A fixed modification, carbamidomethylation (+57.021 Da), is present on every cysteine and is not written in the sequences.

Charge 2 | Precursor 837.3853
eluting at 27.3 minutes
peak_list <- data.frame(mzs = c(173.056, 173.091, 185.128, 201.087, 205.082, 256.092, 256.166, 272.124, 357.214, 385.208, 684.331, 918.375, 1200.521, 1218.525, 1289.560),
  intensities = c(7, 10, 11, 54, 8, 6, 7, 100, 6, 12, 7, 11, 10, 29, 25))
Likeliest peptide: AEALAGDKPTNAGSEGDA - 0.90
Theoretical neutral mass: 1672.7540 Da
Mass error: +1.2 ppm
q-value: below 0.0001
Protein: Protein translocase subunit SecD (secD, A0AAD4A056)
Residues: 565-582
Measured neutral mass: 1672.756 Da
Fragment ions: 173.056 -> GD internal | 173.091 -> a2 | 185.128 -> AL internal | 201.087 -> b2 | 205.082 -> y2 | 256.166 -> ALA internal | 272.124 -> b3 | 357.214 -> a4 | 385.208 -> b4 | 918.375 -> y10 | 1200.521 -> y13-H2O | 1218.525 -> y13 | 1289.560 -> y14

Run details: Taxon: Microbacterium sp. Experimental condition: strain: Viu2A. Proteins were cut into peptides with trypsin. The peptides were measured on Q Exactive HF.